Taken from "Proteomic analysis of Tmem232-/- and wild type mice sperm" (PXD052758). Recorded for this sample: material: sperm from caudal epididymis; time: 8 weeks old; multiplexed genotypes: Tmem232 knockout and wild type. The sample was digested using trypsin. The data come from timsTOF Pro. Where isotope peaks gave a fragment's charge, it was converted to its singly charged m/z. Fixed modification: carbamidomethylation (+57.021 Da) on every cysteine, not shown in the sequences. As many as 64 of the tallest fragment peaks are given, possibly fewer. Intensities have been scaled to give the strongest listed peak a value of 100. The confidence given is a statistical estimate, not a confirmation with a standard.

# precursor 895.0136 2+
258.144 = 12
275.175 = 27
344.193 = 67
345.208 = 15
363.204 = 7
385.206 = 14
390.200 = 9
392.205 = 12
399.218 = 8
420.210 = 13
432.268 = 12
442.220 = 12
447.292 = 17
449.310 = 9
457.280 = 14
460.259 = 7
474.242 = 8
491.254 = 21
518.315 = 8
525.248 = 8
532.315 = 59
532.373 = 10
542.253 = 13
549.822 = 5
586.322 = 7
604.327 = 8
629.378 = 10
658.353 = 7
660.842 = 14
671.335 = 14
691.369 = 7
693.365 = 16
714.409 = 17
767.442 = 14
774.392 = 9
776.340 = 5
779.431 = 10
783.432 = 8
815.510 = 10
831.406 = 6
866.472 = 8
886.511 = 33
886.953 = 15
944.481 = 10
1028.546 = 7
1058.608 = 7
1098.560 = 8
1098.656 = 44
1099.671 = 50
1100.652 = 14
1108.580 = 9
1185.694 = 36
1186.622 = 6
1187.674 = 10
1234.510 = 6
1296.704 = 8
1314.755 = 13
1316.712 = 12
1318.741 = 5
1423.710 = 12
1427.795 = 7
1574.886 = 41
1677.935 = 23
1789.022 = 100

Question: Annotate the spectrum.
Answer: 258.144 -> y2-NH3, 275.175 -> y2, 344.193 -> b3-H2O, 390.200 -> internal-FIE, 457.280 -> b4-H2O, 532.315 -> y4, 586.322 -> b5-H2O, 604.327 -> b5, 691.369 -> b6, 714.409 -> y13 2+, 779.431 -> y14-NH3 2+, 815.510 -> y7, 886.511 -> precursor-NH3 2+, 1098.656 -> y10, 1185.694 -> y11, 1296.704 -> y12-H2O, 1314.755 -> y12, 1427.795 -> y13, 1574.886 -> y14, 1789.022 -> precursor

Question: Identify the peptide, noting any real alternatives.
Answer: ITFIESPVSAVITRQK
Probability correct: 0.99

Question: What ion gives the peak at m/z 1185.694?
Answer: m/z 1185.694 is assigned as y11, that is, the last 11 residues (SPVSAVITRQK), charge 1+.

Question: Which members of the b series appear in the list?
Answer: b5 and b6.